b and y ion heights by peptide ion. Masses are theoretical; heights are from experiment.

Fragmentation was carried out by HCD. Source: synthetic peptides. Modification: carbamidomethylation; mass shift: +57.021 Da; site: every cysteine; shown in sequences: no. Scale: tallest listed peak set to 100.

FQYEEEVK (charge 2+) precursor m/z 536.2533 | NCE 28
147.113 8 y1
246.181 13 y2
276.134 50 b2
375.224 4 y3
439.198 2 b3
462.719 3 y7^2+
504.266 10 y4
633.309 14 y5
796.372 100 y6
924.431 8 y7

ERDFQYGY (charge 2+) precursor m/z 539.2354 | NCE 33
182.081 100 y1
239.103 52 y2
286.151 4 b2
338.656 5 b5^2+
401.178 10 b3
402.166 8 y3
530.225 9 y4
548.246 15 b4
676.305 91 b5
839.368 30 b6
896.390 43 b7

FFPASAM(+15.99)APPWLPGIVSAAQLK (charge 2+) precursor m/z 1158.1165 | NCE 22
388.255 1 y3
459.293 2 y4
463.234 2 b4
550.266 1 b5
617.362 5 y6
621.303 2 b6
738.932 8 y14^2+
768.339 7 b7
839.376 53 b8
927.003 4 y18^2+
936.428 1 b9
983.588 37 y10
1011.048 100 y20^2+
1096.672 10 y11
1219.560 5 b11
1332.645 26 b12
1379.805 4 y13
1476.857 76 y14
1547.894 10 y15
1694.930 6 y16
1698.871 2 b16
1852.999 2 y18

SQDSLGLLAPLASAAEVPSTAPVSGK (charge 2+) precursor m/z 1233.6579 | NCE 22
487.287 25 y5
701.346 12 b7
814.430 19 b8
843.457 81 y9
885.468 56 b9
942.525 12 y10
1071.568 6 y11
1142.605 6 y12
1166.642 12 b12
1300.674 12 y14
1324.711 6 b14
1371.711 12 y15
1524.790 6 b16
1581.848 100 y17
1623.859 38 b17
1652.885 38 y18
1765.969 19 y19
1980.028 12 b21

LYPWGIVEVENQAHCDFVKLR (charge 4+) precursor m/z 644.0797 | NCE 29
175.119 18 y1
277.155 31 b2
288.203 6 y2
331.721 8 y5^2+
374.207 4 b3
416.298 10 y3
463.235 14 y11^3+
506.249 6 y12^3+
537.779 22 y8^2+
539.272 14 y13^3+
573.298 22 y9^2+
582.286 8 y14^3+
615.309 16 y15^3+
637.327 8 y10^2+
662.435 4 y5
672.011 14 y17^3+
694.349 55 y11^2+
734.037 8 y18^3+
758.870 57 y12^2+
766.388 100 y19^3+
808.404 67 y13^2+
872.925 57 y14^2+
922.460 63 y15^2+
937.492 10 y7
979.002 6 y16^2+
1007.512 59 y17^2+
1074.551 10 y8
1100.552 10 y18^2+
1516.733 4 y12

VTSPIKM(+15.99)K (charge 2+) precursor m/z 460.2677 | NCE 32
147.113 7 y1
201.123 47 b2
294.148 25 y2
316.694 65 y5^2+
360.210 61 y6^2+
410.733 30 y7^2+
422.243 29 y3
535.327 16 y4
632.380 100 y5
719.412 86 y6
820.460 43 y7